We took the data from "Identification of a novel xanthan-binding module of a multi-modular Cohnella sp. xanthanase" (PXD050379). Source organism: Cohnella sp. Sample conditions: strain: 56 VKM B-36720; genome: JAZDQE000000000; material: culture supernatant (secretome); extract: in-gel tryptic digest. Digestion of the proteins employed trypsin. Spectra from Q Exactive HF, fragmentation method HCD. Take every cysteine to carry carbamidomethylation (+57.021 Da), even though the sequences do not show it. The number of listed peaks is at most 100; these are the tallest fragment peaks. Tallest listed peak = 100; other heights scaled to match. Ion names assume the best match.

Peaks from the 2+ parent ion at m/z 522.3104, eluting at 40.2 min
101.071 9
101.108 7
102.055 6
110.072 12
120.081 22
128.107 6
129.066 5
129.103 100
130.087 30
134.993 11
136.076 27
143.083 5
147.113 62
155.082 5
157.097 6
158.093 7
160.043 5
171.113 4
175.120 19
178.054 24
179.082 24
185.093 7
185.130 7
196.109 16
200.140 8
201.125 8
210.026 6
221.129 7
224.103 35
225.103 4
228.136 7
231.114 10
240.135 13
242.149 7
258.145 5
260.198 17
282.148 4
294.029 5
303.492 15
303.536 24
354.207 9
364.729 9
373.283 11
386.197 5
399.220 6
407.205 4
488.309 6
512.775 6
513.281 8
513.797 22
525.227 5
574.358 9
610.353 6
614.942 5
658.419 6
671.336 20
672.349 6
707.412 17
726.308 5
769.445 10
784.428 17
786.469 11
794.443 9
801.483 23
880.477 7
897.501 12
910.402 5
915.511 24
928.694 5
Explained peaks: y1+ at 147.113, y2+ at 260.198, y3+ at 373.283, y4+ at 488.309, y6+ at 658.419, y7+ at 786.469, y8+ at 915.511, b2+ at 258.145, b3+ at 386.197, b6+ at 671.336, b7+ at 784.428, b8+ at 897.501, y1-H2O+ at 129.103, y1-NH3+ at 130.087, y7-NH3+ at 769.445, b2-H2O+ at 240.135, b8-NH3+ at 880.477, a1+ at 101.108, parent-NH3++ at 513.797, imm(Q) at 101.071, imm(E) at 102.055
Match: KEQGIDLLK (prob. 99%)
Modifications: none; Calculated mass: 1042.6023 Da; Cleavages seen: 7 of 8; Observed mass: 1042.606 Da